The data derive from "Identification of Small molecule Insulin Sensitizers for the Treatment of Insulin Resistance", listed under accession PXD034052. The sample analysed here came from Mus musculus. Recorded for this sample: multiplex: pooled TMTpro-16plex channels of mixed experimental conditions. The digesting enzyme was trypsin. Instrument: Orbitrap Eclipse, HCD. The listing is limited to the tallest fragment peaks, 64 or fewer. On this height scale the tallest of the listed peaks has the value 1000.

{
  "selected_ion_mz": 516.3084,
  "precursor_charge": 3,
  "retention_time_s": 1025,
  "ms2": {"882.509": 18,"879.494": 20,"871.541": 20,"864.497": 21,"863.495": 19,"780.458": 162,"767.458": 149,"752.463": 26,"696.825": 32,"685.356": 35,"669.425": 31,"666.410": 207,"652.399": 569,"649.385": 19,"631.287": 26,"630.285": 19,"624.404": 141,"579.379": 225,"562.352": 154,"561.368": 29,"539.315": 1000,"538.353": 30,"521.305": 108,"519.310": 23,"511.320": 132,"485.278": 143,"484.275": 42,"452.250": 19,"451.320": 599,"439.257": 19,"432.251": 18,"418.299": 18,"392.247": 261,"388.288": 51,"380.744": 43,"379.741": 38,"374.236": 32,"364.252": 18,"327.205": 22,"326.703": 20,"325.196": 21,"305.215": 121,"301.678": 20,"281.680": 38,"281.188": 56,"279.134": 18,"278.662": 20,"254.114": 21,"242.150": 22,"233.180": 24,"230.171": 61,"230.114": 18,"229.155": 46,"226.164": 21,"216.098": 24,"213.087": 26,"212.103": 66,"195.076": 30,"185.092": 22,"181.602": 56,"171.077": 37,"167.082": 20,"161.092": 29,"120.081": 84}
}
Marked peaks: 451.320 -> y1; 226.164 -> y1^2+; 579.379 -> y2; 666.410 -> y3; 767.458 -> y4; 392.247 -> b1; 539.315 -> b2; 652.399 -> b3; 780.458 -> b4; 561.368 -> y2-18; 562.352 -> y2-17; 281.680 -> y2-17^2+; 649.385 -> y3-17; 325.196 -> y3-17^2+; 439.257 -> y5-18^2+; 521.305 -> b2-18; 863.495 -> b5-18; 364.252 -> a1; 511.320 -> a2; 624.404 -> a3; 752.463 -> a4; 212.103 -> int QT-18; 216.098 -> int SQ; 230.114 -> int QT; 242.150 -> int IQ; 120.081 -> immonium F; 305.215 -> whole tag
Proposed peptide: [+304.2071]-SFIQTSQK[+304.2071] 0.99
Modifications: a TMTpro tag on the N-terminus and a TMTpro tag on K8
Precursor error: +1.4 ppm
Matched intensity: 78%
Bond coverage: 7 of 7
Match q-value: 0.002
Protein: Protein S100-A11 (S100a11, P50543)
Residues: 89-96
Species: Mus musculus
Neutral mass: 1545.903 Da
Peptide ends: one end was not made by the enzyme